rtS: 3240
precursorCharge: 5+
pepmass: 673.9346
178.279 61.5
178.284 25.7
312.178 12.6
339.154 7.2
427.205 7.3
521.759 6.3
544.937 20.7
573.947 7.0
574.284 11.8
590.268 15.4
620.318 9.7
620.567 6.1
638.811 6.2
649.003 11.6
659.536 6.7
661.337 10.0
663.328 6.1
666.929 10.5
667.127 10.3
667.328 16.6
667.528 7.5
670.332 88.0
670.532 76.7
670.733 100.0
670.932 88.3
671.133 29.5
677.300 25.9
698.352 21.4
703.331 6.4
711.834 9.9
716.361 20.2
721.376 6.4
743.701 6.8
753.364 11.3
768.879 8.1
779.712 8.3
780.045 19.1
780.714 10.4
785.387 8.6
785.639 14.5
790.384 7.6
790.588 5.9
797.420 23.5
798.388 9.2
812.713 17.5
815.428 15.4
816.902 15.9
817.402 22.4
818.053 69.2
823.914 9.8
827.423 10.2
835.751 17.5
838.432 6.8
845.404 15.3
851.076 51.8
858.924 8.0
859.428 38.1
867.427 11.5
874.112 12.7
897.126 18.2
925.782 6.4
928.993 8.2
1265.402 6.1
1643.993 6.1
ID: EVKPFDVVDYRPSNSPLENHHGVMDVWAK - highly likely, 90%
Modified residues: none
Chemical formula: C151H225N41O45S
Precursor mass error: +2.0 ppm
Source protein: Toxin YokI (yokI, O31998)
Organism: Bacillus subtilis
Measured neutral mass: 3364.637 Da
Order taken from the database: E1-D6, Y10-N14, P16-L17, E18-H20, H21-K29
Fragment annotation: 521.76 [y9++], 544.94 [y14+++], 573.95 [y15+++], 574.28 [y15+++ 13C], 670.33 [p-H2O^5], 670.53 [p-NH3^5], 670.73 [p-NH3^5 13C], 670.93 [p-NH3^5 13C2], 671.13 [p-NH3^5 13C3], 698.35 [b6-H2O], 711.83 [y12++], 716.36 [b6], 779.71 [y20+++], 780.05 [y20+++ 13C], 797.42 [b7-H2O], 815.43 [b7], 816.90 [y14++], 817.40 [y14++ 13C], 818.05 [y21+++], 823.91 [b14++], 851.08 [y22+++], 867.43 [b15++]

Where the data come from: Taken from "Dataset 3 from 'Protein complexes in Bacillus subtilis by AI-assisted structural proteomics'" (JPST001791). Material from Bacillus subtilis subsp. subtilis str. 168 was analysed. Sample conditions: strain: 168; material: cells, soluble proteome; treatment: in-cell crosslinking with DSSO; extract: crosslinked peptides enriched by cation exchange and size exclusion chromatography. Proteolysis: trypsin. Data acquired on Orbitrap Fusion Lumos.